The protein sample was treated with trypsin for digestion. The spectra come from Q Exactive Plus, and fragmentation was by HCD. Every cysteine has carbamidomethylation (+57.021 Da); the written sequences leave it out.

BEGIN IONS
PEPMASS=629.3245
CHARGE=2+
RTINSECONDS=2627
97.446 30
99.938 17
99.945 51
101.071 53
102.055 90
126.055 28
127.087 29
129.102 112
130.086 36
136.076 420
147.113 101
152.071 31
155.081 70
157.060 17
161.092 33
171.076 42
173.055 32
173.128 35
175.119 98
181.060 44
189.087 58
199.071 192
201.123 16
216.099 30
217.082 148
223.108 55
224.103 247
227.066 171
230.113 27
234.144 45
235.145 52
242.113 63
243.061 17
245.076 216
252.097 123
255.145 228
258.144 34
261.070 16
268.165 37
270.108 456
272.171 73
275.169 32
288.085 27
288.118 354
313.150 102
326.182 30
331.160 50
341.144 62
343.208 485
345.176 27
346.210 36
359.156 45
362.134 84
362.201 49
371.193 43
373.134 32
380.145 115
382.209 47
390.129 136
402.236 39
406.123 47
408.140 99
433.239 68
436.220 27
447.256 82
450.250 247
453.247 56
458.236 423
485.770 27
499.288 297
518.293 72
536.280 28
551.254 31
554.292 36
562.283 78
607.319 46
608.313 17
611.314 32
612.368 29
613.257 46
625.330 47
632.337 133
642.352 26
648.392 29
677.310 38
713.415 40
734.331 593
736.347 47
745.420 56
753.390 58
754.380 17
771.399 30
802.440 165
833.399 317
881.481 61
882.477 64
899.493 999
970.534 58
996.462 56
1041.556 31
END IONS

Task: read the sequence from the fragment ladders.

The precursor is at m/z 629.3245, its charge is 2+, and its neutral mass is 1256.634 Da.

y series, C-terminal end first, starting from the mass of water plus a proton (19.018):
y1 147.113: +128.095 = K
y2 275.169: +128.056 = Q
y3 346.210: +71.041 = A
y4 447.256: +101.046 = T
y5 518.293: +71.037 = A
y6 632.337: +114.044 = N
y7 745.420: +113.083 = L/I
y8 802.440: +57.020 = G
y9 899.493: +97.053 = P
y10 970.534: +71.041 = A
MH+ - last y ion: 287.11 = possibly T + W

b ladder, read from the N-terminal end, beginning with a proton (1.007):
b2 217.082: +216.075 = possibly D + T, or E + S
b3 288.118: +71.036 = A
b4 359.156: +71.038 = A

Result: [216.075]AAPGLNATAQK, incomplete where a mass is shown. I and L are not distinguished.

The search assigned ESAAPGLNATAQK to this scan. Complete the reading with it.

ES weighs 216.075, for the gap of 216.075.
Whole peptide: calculated 1256.636 Da, measured 1256.634.

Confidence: high
Explained peaks:
101.071,Imm-Q
102.055,a_1
129.102,y_1-H2O
130.086,y_1-NH3
147.113,y_1
189.087,a_2
199.071,b_2-H2O
217.082,b_2
230.113,internal SAA
258.144,y_2-NH3
268.165,internal PGL
270.108,b_3-H2O
275.169,y_2
288.118,b_3
331.160,a_4
341.144,b_4-H2O
346.210,y_3
359.156,b_4
382.209,internal PGLN
447.256,y_4
450.250,y_9++
453.247,internal PGLNA
485.770,y_10++
518.293,y_5
554.292,internal PGLNAT
632.337,y_6
745.420,y_7
802.440,y_8
881.481,y_9-H2O
882.477,y_9-H2O 13C
899.493,y_9
970.534,y_10